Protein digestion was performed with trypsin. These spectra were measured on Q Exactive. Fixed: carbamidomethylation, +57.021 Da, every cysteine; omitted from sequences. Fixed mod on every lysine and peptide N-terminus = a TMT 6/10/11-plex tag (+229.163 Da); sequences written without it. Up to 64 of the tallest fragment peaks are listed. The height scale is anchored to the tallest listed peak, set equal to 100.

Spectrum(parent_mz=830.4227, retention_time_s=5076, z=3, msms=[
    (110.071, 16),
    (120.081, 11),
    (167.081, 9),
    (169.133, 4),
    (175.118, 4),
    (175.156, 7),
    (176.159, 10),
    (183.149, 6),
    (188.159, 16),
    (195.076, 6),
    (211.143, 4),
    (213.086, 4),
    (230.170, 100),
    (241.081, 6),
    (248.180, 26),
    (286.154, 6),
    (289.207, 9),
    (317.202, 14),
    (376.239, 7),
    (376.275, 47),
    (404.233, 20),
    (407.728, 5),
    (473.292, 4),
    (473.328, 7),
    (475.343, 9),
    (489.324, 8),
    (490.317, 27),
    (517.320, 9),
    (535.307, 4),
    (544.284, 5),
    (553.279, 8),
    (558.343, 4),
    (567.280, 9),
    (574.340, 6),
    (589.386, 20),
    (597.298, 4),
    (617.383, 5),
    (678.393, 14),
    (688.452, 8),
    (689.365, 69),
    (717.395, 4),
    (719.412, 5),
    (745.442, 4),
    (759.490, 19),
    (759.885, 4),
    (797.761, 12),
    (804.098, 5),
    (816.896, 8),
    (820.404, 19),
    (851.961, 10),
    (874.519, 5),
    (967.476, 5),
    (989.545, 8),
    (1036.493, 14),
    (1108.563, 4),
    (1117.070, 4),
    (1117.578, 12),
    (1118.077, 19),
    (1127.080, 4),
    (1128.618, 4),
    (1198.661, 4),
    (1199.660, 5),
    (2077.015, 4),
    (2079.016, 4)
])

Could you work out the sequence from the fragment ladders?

The neutral mass calculated from the precursor m/z 830.4227 and charge 3+ is 2488.246 Da.

y ions, from the C-terminus, starting at water plus a proton (19.018):
y1 376.275: +357.257 = K(+229.16)
y2 490.317: +114.042 = N
y3 589.386: +99.069 = V
y4 688.452: +99.066 = V
y5 759.490: +71.038 = A
y6 874.519: +115.029 = D
y7 989.545: +115.026 = D
From the final y ion to the whole peptide (MH+): 1499.71 = an unresolved gap

b series from the N-terminal end, starting value H+ (1.007):
b1 317.202: +316.195 = S with the terminal +229.16
b2 404.233: +87.031 = S
b3 517.320: +113.087 = L/I
b4 574.340: +57.020 = G
b5 689.365: +115.025 = D
b6 820.404: +131.039 = M
b7 967.476: +147.072 = F

Between the cleavages of b 967.476 and y 989.545, by the precursor mass: 533.24 = an unresolved gap

Combined: SSLGDMF<533.24>DDAVVNK. These steps give only the mass of each gap. L = Leu or Ile.

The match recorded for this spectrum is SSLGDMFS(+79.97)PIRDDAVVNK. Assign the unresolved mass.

533.24 Da is S(+79.97)PIR, whose residues add up to 533.236.
Its calculated mass is 2488.244 Da, and the precursor gives 2488.246.

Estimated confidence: secure, 99%
Interpreted peaks:
cleaved tag	230.17
b5	689.37
y1	376.28
y2	490.32
y3	589.39
b2	404.23
y5	759.49
b6	820.40
y10^2+	678.39
b1	317.20
b8-H3PO4	1036.49
prec-H3PO4^3+	797.76
Imm-F	120.08
y13-H3PO4^2+	851.96
b3	517.32
a1	289.21
a3	489.32
b13-H3PO4^2+	816.90
y7	989.55
y4	688.45
a2	376.24
b4	574.34
PI-CO internal	183.15
y6	874.52
b7	967.48
PIRDD internal	597.30
PI internal	211.14
y8-NH3	1128.62
y2-NH3	473.29